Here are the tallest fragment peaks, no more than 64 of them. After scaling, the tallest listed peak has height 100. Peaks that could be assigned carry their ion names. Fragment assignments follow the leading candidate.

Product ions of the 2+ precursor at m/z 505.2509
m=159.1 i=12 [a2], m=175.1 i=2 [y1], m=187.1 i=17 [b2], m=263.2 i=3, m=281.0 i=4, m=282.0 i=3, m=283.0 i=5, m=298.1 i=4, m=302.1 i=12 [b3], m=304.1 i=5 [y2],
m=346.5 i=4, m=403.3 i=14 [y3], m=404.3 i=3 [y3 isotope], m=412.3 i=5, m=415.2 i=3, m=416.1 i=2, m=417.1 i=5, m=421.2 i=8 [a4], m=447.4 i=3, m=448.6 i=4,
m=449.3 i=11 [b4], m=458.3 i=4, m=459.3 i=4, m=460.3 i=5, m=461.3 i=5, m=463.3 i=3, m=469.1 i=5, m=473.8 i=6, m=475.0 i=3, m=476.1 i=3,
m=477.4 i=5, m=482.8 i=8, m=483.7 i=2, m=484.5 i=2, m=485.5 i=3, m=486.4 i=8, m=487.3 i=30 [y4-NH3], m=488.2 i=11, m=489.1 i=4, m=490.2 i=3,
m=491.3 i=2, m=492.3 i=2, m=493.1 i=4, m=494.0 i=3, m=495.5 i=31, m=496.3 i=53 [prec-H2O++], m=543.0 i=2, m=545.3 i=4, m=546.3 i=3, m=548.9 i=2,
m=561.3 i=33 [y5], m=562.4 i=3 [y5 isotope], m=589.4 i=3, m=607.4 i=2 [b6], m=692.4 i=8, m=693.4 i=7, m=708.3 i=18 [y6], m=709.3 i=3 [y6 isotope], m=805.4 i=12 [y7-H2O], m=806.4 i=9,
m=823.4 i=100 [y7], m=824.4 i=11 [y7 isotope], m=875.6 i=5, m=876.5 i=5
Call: SVDFGTVER
ID confidence: near certain
PTMs: none; Elemental formula: C43H68N12O16; Calculated mass: 1008.4876 Da; Precursor mass error: -0.4 ppm; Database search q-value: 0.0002; Protein: Amino acid racemase (JK351_14490, A0A8T5CQ53); Order not fixed by the main ion series: S1-V2, G5-T6

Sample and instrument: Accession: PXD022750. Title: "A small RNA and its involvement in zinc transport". Species: Haloferax volcanii. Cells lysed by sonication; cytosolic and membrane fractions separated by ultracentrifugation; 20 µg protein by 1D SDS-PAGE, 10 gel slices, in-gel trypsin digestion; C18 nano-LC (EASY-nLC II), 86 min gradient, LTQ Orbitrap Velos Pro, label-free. Experimental condition: strain: H66; genotype: wild type; material: cells; extract: cytosolic fraction; medium: Hv-Ca medium with uracil; time: exponential phase (OD650 0.6-0.74). Proteins were digested with trypsin. The measurements used LTQ Orbitrap Velos as the mass spectrometer and CID for fragmentation. Fragment masses are of low resolution, good to about 0.5 m/z.